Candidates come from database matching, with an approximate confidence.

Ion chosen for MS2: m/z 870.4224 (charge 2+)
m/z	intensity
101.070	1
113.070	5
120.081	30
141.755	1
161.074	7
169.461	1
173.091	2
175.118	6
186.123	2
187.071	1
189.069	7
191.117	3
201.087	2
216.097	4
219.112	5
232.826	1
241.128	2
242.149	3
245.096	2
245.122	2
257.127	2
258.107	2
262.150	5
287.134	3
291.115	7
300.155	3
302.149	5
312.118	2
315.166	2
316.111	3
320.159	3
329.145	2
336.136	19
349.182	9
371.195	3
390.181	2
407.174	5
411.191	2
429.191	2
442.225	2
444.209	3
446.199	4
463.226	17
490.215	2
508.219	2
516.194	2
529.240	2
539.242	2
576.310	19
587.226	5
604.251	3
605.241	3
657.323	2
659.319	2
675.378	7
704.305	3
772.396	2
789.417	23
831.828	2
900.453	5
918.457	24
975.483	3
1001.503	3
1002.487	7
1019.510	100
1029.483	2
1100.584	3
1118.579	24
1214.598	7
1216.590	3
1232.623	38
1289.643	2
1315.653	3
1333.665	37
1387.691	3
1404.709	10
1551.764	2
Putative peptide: GMFATNVTENVLNSSR, probability 0.99
Modifications: none | Monoisotopic mass: 1738.8308 Da | Backbone bonds with an ion: 14 of 15 | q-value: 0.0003 | Order not shown by the fragments: G1-M2
Fragment annotation:
y1 175.118
y2 262.150
y3 349.182
y4 463.226
y5 576.310
y6 675.378
y7 789.417
y8 918.457
y9 1019.510
y10 1118.579
y11 1232.623
y12 1333.665
y13 1404.709
y14 1551.764
b2 189.069
b3 336.136
b4 407.174
b5 508.219
y2-NH3 245.122
y4-NH3 446.199
y7-NH3 772.396
y8-H2O 900.453
y9-H2O 1001.503
y9-NH3 1002.487
y11-H2O 1214.598
y12-H2O 1315.653
y13-NH3 1387.691
b5-H2O 490.215
b6-H2O 604.251
b6-NH3 605.241
b7-NH3 704.305
a2 161.074
internal AT 173.091
internal FA-CO 191.117
internal TN 216.097
internal FA 219.112
internal ATN 287.134
internal FAT-H2O 302.149
internal TNV 315.166
internal FAT 320.159
internal NVTE 444.209
Imm-F 120.081

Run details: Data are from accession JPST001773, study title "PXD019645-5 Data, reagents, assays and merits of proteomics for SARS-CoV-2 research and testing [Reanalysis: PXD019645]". Digestion was done with trypsin. The data come from Orbitrap Fusion Lumos.